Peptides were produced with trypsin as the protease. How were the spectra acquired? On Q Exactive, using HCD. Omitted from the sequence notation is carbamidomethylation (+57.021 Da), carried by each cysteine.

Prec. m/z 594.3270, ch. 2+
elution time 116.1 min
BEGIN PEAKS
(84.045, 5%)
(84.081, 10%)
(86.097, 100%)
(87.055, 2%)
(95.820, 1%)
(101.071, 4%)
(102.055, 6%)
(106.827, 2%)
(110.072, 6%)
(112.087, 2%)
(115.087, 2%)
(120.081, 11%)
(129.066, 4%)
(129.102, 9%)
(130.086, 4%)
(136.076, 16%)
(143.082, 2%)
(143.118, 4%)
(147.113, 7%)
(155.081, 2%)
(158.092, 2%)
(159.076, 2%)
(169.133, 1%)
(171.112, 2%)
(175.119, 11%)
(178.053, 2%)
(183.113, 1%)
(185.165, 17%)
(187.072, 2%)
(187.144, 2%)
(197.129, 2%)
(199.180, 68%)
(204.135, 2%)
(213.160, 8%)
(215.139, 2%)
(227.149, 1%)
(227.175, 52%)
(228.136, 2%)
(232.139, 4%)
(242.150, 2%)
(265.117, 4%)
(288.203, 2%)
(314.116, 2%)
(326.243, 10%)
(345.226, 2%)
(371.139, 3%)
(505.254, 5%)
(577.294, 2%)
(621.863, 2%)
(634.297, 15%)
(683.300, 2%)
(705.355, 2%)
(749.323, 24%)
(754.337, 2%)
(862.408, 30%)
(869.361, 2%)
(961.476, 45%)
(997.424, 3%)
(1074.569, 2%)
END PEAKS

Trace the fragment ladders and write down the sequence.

Precursor: m/z 594.3270; charge: 2+; neutral mass: 1186.639 Da.

The y-ion series, read from the C-terminus, with a start of 19.018 (water plus a proton):
y1 175.119: +156.101 = R
y2 232.139: +57.020 = G
y3 345.226: +113.087 = L/I
y4 505.254: +160.028 = C(+57.02)
y5 634.297: +129.043 = E
y6 749.323: +115.026 = D
y7 862.408: +113.085 = L/I
y8 961.476: +99.068 = V
y9 1074.569: +113.093 = L/I
What remains between the final y ion and the whole peptide (MH+)? 113.08 = L/I

Take a proton (1.007) as the start and read the b series from the N-terminus:
b2 227.175: +226.168 = maybe L/I + L/I
b3 326.243: +99.068 = V

The peptide that matches is LIVLDECLGR, with a calculated mass of 1186.638 Da. Note that the steps do not separate L from I.

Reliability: very strong
Fragment annotation: 84.045 = immonium E-18; 86.097 = immonium L/I; 102.055 = immonium E; 112.087 = immonium R-17; 143.118 = LG-28 internal; 158.092 = y(1)-17; 171.112 = LG internal; 175.119 = y(1); 185.165 = IV-28 internal; 199.180 = a(2); 213.160 = IV internal; 227.175 = b(2); 232.139 = y(2); 326.243 = b(3); 345.226 = y(3); 505.254 = y(4); 634.297 = y(5); 749.323 = y(6); 862.408 = y(7); 961.476 = y(8); 1074.569 = y(9)